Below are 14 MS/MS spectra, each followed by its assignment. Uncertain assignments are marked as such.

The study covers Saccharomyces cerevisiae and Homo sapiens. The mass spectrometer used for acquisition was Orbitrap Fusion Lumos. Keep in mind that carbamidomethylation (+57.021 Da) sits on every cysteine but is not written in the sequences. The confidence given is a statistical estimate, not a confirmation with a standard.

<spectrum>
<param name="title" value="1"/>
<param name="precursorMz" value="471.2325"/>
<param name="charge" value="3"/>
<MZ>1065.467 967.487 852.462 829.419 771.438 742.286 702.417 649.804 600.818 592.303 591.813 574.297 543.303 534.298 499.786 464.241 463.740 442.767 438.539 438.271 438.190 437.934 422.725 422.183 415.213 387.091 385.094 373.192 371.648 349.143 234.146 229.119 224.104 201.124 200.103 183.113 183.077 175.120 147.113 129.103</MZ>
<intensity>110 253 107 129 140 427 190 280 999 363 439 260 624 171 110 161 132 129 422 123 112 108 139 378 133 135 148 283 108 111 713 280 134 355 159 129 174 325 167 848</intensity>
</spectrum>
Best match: IDSNIS[Phospho]PKKDSK, 99%
Modified residues: phosphorylation on S6
Theoretical neutral mass: 1410.6756 Da
Mass error: +0.1 ppm
Bond coverage: 5 of 11
Residues the ladder does not order: S3-S6, P7-D10
Fragment ions: {"129.103": "y1-H2O", "147.113": "y1", "201.124": "a2", "229.119": "b2", "234.146": "y2", "442.767": "y8-H3PO4++", "499.786": "y9-H3PO4++", "543.303": "y10-H3PO4++", "600.818": "y11-H3PO4++", "649.804": "y11++", "702.417": "y6", "771.438": "y7-H3PO4"}

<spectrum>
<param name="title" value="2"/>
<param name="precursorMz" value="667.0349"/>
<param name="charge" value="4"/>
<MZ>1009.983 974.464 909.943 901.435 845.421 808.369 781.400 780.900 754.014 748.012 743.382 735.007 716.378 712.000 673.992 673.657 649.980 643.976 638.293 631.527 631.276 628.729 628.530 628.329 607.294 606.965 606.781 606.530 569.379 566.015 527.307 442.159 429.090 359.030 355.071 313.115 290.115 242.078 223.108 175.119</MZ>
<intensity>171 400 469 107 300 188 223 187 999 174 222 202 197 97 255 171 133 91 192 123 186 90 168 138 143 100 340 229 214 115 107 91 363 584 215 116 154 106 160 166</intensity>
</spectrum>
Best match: unassigned

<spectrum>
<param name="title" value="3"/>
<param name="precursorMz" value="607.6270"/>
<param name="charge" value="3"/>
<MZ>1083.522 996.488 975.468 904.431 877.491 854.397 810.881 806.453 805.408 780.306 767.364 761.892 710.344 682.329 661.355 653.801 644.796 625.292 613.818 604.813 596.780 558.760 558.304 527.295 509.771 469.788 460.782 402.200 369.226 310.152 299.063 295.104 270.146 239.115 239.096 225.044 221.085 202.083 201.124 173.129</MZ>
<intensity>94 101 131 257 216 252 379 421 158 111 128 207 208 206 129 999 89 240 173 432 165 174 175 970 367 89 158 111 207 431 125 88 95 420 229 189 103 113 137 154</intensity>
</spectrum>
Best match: no confident match

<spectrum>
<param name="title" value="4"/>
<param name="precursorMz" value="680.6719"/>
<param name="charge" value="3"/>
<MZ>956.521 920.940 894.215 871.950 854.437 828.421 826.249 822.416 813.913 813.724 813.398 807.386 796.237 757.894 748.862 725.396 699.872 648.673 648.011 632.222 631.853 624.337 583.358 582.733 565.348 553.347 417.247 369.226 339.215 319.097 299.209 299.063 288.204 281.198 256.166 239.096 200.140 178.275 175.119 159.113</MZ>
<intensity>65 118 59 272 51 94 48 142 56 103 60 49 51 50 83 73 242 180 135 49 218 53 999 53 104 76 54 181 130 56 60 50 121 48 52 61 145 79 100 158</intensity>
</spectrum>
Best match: AKVETDDVKKNS[Phospho]LDELR, 99%
Modified residues: phosphorylation on S12
Theoretical neutral mass: 2038.9936 Da
Mass error: +0.1 ppm
Bond coverage: 5 of 16
Residues the ladder does not order: A1-K2, E4-D14
Fragment ions: {"175.119": "y1", "200.140": "b2", "281.198": "b3-H2O", "288.204": "y2", "299.209": "b3", "417.247": "y3", "648.011": "precursor-H3PO4+++", "757.894": "y13-H3PO4++", "822.416": "y14-H3PO4++", "828.421": "y7-H3PO4", "871.950": "y15-H3PO4++", "920.940": "y15++", "956.521": "y8-H3PO4"}

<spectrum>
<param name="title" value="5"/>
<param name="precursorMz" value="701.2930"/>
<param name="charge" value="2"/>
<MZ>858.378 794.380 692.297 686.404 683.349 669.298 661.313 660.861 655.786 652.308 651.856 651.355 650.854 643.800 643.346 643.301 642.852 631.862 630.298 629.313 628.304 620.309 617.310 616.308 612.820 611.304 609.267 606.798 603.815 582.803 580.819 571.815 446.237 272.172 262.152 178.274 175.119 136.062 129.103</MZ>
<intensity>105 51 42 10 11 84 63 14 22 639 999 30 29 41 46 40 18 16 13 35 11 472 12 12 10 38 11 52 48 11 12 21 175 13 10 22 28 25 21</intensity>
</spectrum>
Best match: unidentified

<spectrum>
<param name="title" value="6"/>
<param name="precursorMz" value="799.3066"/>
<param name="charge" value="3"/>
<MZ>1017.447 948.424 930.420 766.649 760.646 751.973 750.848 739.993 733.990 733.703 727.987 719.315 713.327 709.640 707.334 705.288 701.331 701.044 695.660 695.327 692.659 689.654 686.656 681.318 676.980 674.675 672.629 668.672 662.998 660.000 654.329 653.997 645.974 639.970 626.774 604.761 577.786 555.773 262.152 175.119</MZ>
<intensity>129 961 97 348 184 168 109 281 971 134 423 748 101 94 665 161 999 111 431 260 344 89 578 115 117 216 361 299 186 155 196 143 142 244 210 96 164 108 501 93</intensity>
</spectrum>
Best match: unknown

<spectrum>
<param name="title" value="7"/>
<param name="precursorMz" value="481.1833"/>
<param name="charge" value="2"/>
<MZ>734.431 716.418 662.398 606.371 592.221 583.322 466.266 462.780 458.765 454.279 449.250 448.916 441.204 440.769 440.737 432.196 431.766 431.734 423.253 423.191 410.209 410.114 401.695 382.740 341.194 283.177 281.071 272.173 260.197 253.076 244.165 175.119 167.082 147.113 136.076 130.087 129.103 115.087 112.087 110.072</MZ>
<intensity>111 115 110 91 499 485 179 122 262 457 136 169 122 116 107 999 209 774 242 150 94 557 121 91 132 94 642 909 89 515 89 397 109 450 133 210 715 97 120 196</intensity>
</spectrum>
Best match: SCFQS[Phospho]PR, 85% or S[Phospho]CFQSPR, 15%
Localization is not certain.
Modified residues: phosphorylation on S5
Theoretical neutral mass: 960.3525 Da
Mass error: -0.4 ppm
Bond coverage: 2 of 6
Residues the ladder does not order: S1-S5
Fragment ions for the leading candidate: {"112.087": "R-NH3 immonium", "175.119": "y1", "272.173": "y2", "341.194": "y3-H3PO4", "432.196": "precursor-H3PO4++", "592.221": "b5-H3PO4"}

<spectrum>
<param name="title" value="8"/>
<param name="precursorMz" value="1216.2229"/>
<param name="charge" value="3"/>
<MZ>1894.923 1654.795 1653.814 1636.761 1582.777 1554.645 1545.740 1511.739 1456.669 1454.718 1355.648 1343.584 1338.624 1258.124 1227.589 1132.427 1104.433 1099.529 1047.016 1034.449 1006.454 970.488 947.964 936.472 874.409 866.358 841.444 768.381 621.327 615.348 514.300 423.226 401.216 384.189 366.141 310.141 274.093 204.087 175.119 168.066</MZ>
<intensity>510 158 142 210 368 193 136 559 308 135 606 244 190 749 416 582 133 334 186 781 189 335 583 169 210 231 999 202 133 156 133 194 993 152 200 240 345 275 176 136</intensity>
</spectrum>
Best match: AFAS[Phospho]PRSS[Phospho]PAPPDLPTPGSAAGVQQEEPETIPER, 70% or AFAS[Phospho]PRS[Phospho]SPAPPDLPTPGSAAGVQQEEPETIPER, 20% or AFASPRS[Phospho]S[Phospho]PAPPDLPTPGSAAGVQQEEPETIPER, 10%
Localization is not certain.
Fragment ions for the leading candidate: {"175.119": "y1", "310.141": "int PPD", "384.189": "y3-NH3", "401.216": "y3", "423.226": "int PPDL", "514.300": "y4", "615.348": "y5", "621.327": "int PPDLPT", "841.444": "y7", "866.358": "b8-H3PO4", "947.964": "y18++", "970.488": "y8", "1034.449": "b10-H3PO4", "1047.016": "y20++", "1099.529": "y9", "1104.433": "a10", "1132.427": "b10", "1227.589": "y10", "1258.124": "y24++", "1338.624": "y11-NH3", "1343.584": "b13-H3PO4", "1355.648": "y11", "1454.718": "y12", "1456.669": "b14-H3PO4", "1511.739": "y13", "1554.645": "b14", "1582.777": "y14", "1653.814": "y15", "1654.795": "y15 M+1", "1894.923": "y18"}

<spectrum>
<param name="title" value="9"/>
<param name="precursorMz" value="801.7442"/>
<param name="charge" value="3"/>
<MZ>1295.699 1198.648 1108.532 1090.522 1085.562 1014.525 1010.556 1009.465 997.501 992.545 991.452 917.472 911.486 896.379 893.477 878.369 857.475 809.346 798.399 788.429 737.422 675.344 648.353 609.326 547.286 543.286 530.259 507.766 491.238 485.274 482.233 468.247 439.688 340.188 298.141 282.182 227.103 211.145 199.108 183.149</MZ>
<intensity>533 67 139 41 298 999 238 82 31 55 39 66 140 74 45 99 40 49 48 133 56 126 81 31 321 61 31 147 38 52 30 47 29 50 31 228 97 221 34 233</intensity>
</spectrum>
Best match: SSVKT[Phospho]PESIVPIAPELQPSTSR, 70% or SS[Phospho]VKTPESIVPIAPELQPSTSR, 20% or S[Phospho]SVKTPESIVPIAPELQPSTSR, 10%
Localization is not certain.
Fragment ions for the leading candidate: {"183.149": "int PI-CO", "199.108": "int PE-CO", "211.145": "int PI", "227.103": "int PE", "282.182": "int PIA", "298.141": "int APE", "340.188": "int PEL", "439.688": "b8-H2O++", "468.247": "int PELQ", "485.274": "b5-H3PO4", "507.766": "y9++", "530.259": "y5-NH3", "543.286": "y10++", "547.286": "y5", "648.353": "y12++", "675.344": "y6", "788.429": "y7", "798.399": "b8-H3PO4", "809.346": "b7", "878.369": "b8-H2O", "896.379": "b8", "911.486": "b9-H3PO4", "917.472": "y8", "991.452": "b9-H2O", "997.501": "y9-NH3", "1009.465": "b9", "1010.556": "b10-H3PO4", "1014.525": "y9", "1085.562": "y10", "1090.522": "b10-H2O", "1108.532": "b10", "1198.648": "y11", "1295.699": "y12"}

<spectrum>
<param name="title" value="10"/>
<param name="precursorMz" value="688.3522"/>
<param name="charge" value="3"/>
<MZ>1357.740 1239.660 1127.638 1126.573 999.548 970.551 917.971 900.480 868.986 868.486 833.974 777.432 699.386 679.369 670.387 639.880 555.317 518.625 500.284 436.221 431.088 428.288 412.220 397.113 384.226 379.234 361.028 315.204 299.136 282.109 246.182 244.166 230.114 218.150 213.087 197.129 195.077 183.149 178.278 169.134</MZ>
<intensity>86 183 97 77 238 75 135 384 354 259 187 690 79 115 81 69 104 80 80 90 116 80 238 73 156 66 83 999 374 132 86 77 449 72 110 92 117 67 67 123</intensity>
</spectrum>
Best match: TQS[Phospho]LPVTEKVTENQIPAK, 99%
Modified residues: phosphorylation on S3
Theoretical neutral mass: 2062.0348 Da
Mass error: +0.0 ppm
Bond coverage: 11 of 17
Residues the ladder does not order: T1-Q2, P5-V6, T7-E8, T11-E12, N13-Q14, A17-K18
Fragment ions: {"169.134": "int PV-CO", "197.129": "int PV", "213.087": "b2-NH3", "218.150": "y2", "230.114": "b2", "299.136": "b3-H3PO4", "315.204": "y3", "397.113": "b3", "412.220": "b4-H3PO4", "428.288": "y4", "500.284": "y9++", "555.317": "y10-H2O++", "670.387": "y6", "679.369": "y12++", "777.432": "y14++", "833.974": "y15++", "868.486": "y16-H3PO4++", "868.986": "y16-H3PO4++ M+1", "900.480": "y8", "999.548": "y9", "1127.638": "y10", "1239.660": "y11-NH3", "1357.740": "y12"}

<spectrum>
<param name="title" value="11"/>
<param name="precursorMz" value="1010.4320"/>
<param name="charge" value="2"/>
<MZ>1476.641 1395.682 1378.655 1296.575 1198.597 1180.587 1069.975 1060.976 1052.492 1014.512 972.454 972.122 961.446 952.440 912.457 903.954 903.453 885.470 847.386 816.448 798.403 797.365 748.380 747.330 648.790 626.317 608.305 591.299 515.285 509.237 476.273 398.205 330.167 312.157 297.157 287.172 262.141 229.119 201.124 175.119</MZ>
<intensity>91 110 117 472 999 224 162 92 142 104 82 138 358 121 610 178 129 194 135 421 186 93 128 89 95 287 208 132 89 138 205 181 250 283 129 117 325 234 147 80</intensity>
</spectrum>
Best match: VETVS[Phospho]QPSES[Phospho]PKDTIDK, 85% or VETVS[Phospho]QPS[Phospho]ESPKDTIDK, 10%
Localization is not certain.
Modified residues: phosphorylation on S5 and phosphorylation on S10
Theoretical neutral mass: 2018.8487 Da
Mass error: +0.4 ppm
Bond coverage: 7 of 16
Residues the ladder does not order: V1-E2, V4-Q6, P7-S10, P11-K12, T14-I15, D16-K17
Fragment ions for the leading candidate: {"201.124": "a2", "229.119": "b2", "262.141": "y2", "312.157": "b3-H2O", "330.167": "b3", "476.273": "y4", "591.299": "y5", "626.317": "b6-H3PO4", "648.790": "y11++", "747.330": "y13-H3PO4++", "816.448": "y7", "847.386": "y15-H3PO4++", "885.470": "y8-H3PO4", "961.446": "precursor-H3PO4++", "1014.512": "y9-H3PO4", "1198.597": "y11-H3PO4", "1296.575": "y11"}

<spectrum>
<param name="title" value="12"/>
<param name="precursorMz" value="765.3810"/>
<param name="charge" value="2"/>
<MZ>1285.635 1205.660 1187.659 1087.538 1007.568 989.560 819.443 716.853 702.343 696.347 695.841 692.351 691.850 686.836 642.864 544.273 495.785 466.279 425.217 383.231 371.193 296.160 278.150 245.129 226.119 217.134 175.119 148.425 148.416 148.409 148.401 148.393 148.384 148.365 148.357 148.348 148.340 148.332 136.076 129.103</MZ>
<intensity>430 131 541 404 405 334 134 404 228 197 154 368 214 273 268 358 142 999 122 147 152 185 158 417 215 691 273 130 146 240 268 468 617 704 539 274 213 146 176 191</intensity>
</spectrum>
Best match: no confident match

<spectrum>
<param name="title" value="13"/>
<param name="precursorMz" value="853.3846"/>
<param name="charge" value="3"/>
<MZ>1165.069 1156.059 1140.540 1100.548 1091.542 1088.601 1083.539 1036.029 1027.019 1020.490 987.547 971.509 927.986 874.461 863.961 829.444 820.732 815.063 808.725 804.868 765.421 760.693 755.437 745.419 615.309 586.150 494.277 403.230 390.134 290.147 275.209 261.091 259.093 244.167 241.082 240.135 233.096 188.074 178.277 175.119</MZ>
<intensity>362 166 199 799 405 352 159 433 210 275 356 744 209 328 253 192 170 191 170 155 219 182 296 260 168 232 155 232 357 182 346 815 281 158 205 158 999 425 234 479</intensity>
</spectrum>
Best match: MEEESQS[Phospho]QGRDLTLEENQVKK, 98%
Modified residues: phosphorylation on S7
Theoretical neutral mass: 2557.1367 Da
Mass error: -1.9 ppm
Bond coverage: 10 of 20
Residues the ladder does not order: M1-E2, S5-S7, G9-L12, E16-V19
Fragment ions: {"233.096": "a2", "241.082": "int EE-H2O", "259.093": "int EE", "261.091": "b2", "275.209": "y2", "390.134": "b3", "494.277": "y8++", "745.419": "y6", "765.421": "y13++", "820.732": "precursor-H3PO4+++", "829.444": "y14++", "863.961": "y15-H3PO4++", "874.461": "y7", "927.986": "y16-H3PO4++", "971.509": "y17-H3PO4++", "987.547": "y8", "1020.490": "y17++", "1036.029": "y18-H3PO4++", "1088.601": "y9", "1100.548": "y19-H3PO4++", "1140.540": "y19-H2O++", "1165.069": "y20-H3PO4++"}

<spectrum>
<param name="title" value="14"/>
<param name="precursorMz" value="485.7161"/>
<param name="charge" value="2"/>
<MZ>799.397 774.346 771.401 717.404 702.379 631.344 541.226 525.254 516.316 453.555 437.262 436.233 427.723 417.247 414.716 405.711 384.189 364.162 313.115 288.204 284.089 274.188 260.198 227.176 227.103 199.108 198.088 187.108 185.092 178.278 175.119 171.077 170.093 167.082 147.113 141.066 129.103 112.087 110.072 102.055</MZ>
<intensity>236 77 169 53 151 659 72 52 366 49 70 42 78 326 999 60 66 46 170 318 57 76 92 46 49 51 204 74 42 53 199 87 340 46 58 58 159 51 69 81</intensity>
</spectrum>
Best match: TS[Phospho]ADVEIR, 95%
Modified residues: phosphorylation on S2
Theoretical neutral mass: 969.4168 Da
Mass error: +0.8 ppm
Bond coverage: 6 of 7
Residues the ladder does not order: T1-S2
Fragment ions: {"102.055": "E immonium", "112.087": "R-NH3 immonium", "171.077": "b2-H3PO4", "175.119": "y1", "288.204": "y2", "417.247": "y3", "516.316": "y4", "631.344": "y5", "702.379": "y6", "771.401": "y7-H3PO4"}